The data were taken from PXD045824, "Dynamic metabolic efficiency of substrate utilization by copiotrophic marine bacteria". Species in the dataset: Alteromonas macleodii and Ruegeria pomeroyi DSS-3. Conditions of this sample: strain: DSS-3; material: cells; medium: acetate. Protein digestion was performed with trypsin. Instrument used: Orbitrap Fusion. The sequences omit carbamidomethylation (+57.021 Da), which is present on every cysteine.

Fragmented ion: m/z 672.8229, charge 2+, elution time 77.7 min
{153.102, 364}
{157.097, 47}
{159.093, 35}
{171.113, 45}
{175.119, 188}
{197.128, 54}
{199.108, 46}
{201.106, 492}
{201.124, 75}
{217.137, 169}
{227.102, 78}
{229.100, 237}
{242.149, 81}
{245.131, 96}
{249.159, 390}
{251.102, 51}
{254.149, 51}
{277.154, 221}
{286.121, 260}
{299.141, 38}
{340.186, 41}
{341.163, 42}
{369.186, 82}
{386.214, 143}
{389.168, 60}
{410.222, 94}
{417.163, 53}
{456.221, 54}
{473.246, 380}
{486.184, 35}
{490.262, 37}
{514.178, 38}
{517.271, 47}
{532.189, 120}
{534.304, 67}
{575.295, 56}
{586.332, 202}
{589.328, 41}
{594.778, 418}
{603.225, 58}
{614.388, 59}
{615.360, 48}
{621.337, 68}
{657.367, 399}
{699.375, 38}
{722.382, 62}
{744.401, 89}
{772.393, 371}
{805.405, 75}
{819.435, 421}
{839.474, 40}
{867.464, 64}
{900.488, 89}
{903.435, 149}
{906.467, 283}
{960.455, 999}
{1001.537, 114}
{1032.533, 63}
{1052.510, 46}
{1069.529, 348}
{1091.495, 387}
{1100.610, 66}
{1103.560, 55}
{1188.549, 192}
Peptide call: GVPMGMDAISPNR
Conf.: firm
PTMs: none; Calculated mass: 1343.6326 Da; Explained intensity: 56%; Taxon: Ruegeria pomeroyi; Order not fixed by the main ion series: G1-V2, P11-N12
Identified fragments:
960.455 y9
201.106 internal PM-CO
594.778 y11++
657.367 y6
1091.495 y10
473.246 y4
772.393 y7
286.121 internal PMG
229.100 internal PM
586.332 y5
1188.549 y11
175.119 y1
903.435 y8
386.214 y3
532.189 internal PMGMD
369.186 y3-NH3
201.124 internal IS
603.225 internal PMGMDA
456.221 y4-NH3
197.128 internal VP
417.163 internal PMGM
254.149 b3
157.097 b2